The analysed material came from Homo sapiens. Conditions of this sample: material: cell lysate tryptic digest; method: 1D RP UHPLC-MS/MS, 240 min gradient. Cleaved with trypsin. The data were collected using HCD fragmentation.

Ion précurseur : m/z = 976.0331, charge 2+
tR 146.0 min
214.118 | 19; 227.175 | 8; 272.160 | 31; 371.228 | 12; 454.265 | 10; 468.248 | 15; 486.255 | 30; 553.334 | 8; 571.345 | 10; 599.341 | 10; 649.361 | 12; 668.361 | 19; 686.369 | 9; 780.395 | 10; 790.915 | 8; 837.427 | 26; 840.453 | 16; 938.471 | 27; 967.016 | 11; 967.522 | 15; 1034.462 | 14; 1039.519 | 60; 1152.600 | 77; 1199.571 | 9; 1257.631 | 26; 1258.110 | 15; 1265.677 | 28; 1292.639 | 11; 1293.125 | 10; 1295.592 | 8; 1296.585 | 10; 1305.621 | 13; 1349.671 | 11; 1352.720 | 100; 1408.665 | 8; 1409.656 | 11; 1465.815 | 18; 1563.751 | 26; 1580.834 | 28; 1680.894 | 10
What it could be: {"TGIVDISILTTGMSATSRK": 0.99}
PTMs: none | Elemental formula: C82H147N23O29S | Calculated monoisotopic mass: 1950.0456 Da | Share of listed intensity explained: 72% | Source protein: DNA replication licensing factor MCM4 (MCM4, P33991) | Residues: 778-796 | Taxon: Homo sapiens | Precursor neutral mass: 1950.052 Da | Residues the ladder does not order: T1-I3, S14-K19
Labelled peaks: 649.361 y6; 780.395 y7; 837.427 y8; 938.471 y9; 1039.519 y10; 1152.600 y11; 1265.677 y12; 1352.720 y13; 1465.815 y14; 1580.834 y15; 790.915 y15^2; 840.453 y16^2; 272.160 b3; 371.228 b4; 486.255 b5; 599.341 b6; 686.369 b7; 468.248 b5-18; 668.361 b7-18; 571.345 a6; 967.016 parent-18^2; 967.522 parent-17^2; 227.175 int. IL